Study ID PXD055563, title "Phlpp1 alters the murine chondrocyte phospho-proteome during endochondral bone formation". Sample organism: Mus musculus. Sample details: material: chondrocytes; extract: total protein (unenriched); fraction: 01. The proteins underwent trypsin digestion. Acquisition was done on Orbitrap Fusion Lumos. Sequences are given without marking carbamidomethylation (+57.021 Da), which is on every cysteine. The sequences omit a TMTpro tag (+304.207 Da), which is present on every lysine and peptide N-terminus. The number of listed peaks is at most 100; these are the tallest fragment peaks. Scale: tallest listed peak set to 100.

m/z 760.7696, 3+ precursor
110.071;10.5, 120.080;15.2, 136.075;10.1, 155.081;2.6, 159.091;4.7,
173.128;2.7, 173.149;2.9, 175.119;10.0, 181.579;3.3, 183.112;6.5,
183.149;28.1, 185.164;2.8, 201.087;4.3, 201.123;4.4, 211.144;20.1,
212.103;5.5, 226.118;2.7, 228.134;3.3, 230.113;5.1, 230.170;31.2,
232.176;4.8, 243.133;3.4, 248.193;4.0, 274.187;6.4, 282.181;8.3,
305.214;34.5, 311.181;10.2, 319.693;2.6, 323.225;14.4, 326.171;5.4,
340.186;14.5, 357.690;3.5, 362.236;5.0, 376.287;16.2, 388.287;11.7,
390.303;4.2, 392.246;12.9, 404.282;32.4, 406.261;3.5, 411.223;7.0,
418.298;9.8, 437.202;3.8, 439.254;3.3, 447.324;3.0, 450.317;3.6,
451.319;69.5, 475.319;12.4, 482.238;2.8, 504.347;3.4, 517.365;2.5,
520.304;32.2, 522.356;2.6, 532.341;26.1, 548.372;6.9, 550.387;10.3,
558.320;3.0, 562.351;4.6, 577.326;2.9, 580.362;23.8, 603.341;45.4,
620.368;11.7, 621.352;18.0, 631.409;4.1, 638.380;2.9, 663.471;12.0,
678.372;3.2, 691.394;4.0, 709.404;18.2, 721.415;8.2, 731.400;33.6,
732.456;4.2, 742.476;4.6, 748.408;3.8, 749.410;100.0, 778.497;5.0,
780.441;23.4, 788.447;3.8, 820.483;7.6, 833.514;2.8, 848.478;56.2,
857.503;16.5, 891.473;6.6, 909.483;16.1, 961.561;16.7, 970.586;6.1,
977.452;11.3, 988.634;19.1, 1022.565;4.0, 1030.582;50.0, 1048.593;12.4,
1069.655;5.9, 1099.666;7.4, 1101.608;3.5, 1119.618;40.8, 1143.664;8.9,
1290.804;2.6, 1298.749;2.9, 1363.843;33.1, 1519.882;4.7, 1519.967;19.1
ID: SQTQVISIPLEAEEK
Probability: 0.99
Modified residues: only the fixed ones
Formula: C88[13C]14H172N20[15N]4O33
Precursor error: -0.0 ppm
Matched intensity: 60%
Bond coverage: 14 of 14
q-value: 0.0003
From protein: AHNAK nucleoprotein 2 (Ahnak2, A0A7N9VR94)
Position in protein: 2947-2961
Protein's organism: Mus musculus
Measured neutral mass: 2279.287 Da
Order taken from the database: none
What each peak is: 451.32: y1 | 580.36: y2 | 709.40: y3 | 780.44: y4 | 909.48: y5 | 1022.57: y6 | 1119.62: y7 | 392.25: b1 | 520.30: b2 | 621.35: b3 | 749.41: b4 | 848.48: b5 | 961.56: b6 | 1048.59: b7 | 562.35: y2-H2O | 691.39: y3-H2O | 891.47: y5-H2O | 1101.61: y7-H2O | 603.34: b3-H2O | 731.40: b4-H2O | 1030.58: b7-H2O | 1143.66: b8-H2O | 721.42: a4 | 820.48: a5 | 173.13: internal IS-CO | 183.11: internal IS-H2O | 183.15: internal IP-CO | 201.09: internal EA | 201.12: internal IS | 211.14: internal IP | 212.10: internal QT-H2O | 228.13: internal QV | 230.11: internal QT | 243.13: internal LE | 340.19: internal PLE | 411.22: internal PLEA | 305.21: tag ion